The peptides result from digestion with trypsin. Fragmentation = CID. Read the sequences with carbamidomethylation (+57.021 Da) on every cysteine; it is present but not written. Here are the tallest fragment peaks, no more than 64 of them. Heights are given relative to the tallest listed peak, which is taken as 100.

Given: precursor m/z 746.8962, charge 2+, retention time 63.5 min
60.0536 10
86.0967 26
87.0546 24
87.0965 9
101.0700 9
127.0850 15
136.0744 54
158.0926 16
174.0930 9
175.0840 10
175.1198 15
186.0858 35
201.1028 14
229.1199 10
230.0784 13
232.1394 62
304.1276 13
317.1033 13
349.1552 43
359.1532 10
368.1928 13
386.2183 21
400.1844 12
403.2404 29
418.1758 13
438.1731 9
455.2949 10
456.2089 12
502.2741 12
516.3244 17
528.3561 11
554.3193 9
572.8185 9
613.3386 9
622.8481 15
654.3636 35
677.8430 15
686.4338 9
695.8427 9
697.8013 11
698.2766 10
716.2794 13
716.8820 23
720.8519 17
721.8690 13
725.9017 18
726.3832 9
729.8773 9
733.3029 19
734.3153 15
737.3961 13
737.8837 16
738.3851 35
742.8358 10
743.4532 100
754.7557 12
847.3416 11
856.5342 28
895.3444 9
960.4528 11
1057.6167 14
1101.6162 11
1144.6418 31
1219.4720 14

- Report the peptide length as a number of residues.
  Residues: 14.

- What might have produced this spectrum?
  NAYSNSLGGLIK[Carbamyl]GR (prob. 90%)

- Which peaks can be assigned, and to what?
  [(86.0967, "imm. L/I"), (87.0546, "a1"), (136.0744, "imm. Y"), (158.0926, "a2"), (175.1198, "y1"), (186.0858, "b2"), (232.1394, "y2"), (349.1552, "b3"), (386.2183, "y3-NH3"), (403.2404, "y3"), (418.1758, "b4-H2O"), (455.2949, "internal GLIK[Carbamyl]"), (516.3244, "y4"), (572.8185, "y11 2+"), (654.3636, "y12 2+"), (686.4338, "y6"), (733.3029, "b7-NH3"), (737.8837, "p-H2O 2+"), (738.3851, "p-NH3 2+"), (743.4532, "y7"), (847.3416, "b9-NH3"), (856.5342, "y8"), (960.4528, "b10-NH3"), (1057.6167, "y10"), (1144.6418, "y11")]

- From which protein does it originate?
  Halocyanin (hcpH, I3R3R2), residues 102 to 115.

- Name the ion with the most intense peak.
  The ion y7 accounts for m/z 743.4532: the last 7 residues (GGLIKGR), charge 1+.

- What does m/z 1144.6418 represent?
  That peak, m/z 1144.6418, is y11: the last 11 residues (SNSLGGLIKGR), charge 1+.

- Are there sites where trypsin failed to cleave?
  No, none.